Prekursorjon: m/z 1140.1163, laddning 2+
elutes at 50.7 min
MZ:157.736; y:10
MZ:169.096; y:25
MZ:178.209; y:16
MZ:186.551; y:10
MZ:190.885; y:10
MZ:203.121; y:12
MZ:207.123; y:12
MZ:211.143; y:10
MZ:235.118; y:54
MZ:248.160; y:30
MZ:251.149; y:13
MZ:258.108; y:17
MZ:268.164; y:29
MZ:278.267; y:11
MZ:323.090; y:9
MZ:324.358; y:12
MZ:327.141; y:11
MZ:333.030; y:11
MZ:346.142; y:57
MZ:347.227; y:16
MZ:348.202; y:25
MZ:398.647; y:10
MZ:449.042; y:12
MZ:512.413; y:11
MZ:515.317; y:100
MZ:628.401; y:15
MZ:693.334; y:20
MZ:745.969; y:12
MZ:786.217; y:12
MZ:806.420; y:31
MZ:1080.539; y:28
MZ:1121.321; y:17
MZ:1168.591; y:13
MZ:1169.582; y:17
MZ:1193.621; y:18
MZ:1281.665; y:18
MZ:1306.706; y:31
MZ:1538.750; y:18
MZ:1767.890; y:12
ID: VMDIPHITNFIQELLPAVTK (0.99)
Molecular formula: C105H171N25O29S
Calculated mass: 2278.2395 Da
Mass error: -9.4 ppm
Matched intensity: 63%
Backbone bonds with an ion: 9 of 19
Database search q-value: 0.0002
Residues whose order the peaks leave open: V1-D3, I4-H6, T8-I11, Q12-E13, P16-A17, T19-K20
Assignments: 515.32 is y(5) | 346.14 is b(3) | 235.12 is internal PH | 806.42 is b(7) | 248.16 is y(2) | 268.16 is internal PAV | 169.10 is internal PA | 348.20 is internal IPH | 693.33 is b(6) | 1281.67 is b(11) | 1538.75 is b(13) | 258.11 is internal QE | 347.23 is y(3) | 628.40 is y(6) | 251.15 is internal HI | 203.12 is a(2) | 207.12 is internal PH-CO | 211.14 is internal IP

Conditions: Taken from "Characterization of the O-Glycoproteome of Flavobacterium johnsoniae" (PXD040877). Sample: Flavobacterium johnsoniae UW101. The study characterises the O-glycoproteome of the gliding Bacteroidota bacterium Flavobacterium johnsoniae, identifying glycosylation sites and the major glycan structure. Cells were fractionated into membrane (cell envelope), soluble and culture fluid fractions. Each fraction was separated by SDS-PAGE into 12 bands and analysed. Conditions of this sample: strain: UW101; material: soluble fraction; extract: SDS-PAGE gel bands, trypsin digest. Protease for the digest: trypsin. Acquisition instrument: Orbitrap Fusion Lumos.